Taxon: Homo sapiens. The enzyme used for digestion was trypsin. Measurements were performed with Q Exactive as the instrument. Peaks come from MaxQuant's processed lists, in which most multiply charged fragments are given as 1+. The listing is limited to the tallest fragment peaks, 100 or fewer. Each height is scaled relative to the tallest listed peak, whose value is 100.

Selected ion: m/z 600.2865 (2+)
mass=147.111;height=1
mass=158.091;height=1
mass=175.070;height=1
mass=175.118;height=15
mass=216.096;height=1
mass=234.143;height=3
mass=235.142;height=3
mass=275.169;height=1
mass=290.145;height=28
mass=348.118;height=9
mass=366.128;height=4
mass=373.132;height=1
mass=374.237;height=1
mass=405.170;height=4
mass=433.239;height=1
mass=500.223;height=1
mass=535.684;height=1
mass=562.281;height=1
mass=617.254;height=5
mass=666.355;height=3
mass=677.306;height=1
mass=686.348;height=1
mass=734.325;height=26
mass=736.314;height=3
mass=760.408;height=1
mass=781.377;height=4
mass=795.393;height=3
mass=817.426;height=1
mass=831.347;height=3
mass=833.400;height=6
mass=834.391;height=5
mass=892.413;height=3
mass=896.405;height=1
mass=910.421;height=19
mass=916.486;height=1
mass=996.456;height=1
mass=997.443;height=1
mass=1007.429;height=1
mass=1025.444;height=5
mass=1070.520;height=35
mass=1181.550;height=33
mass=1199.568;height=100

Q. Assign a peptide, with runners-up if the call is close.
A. EPSLRPDDDR
Certainty: 0.99

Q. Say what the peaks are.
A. 175.12 is y1+ | 290.15 is y2+ | 405.17 is y3+ | 617.25 is y5+ | 1070.52 is y9+ | 795.39 is b7+ | 910.42 is b8+ | 1025.44 is b9+ | 158.09 is y1-NH3+ | 892.41 is b8-H2O+ | 1007.43 is b9-H2O+ | 666.36 is int. PSLRPD

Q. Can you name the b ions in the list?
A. b7, b8 and b9.

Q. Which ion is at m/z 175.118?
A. m/z 175.118 represents y1+, namely the last residue (R), charge 1+.

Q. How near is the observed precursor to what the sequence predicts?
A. Calculated m/z 600.2862 implies an error of +0.5 ppm.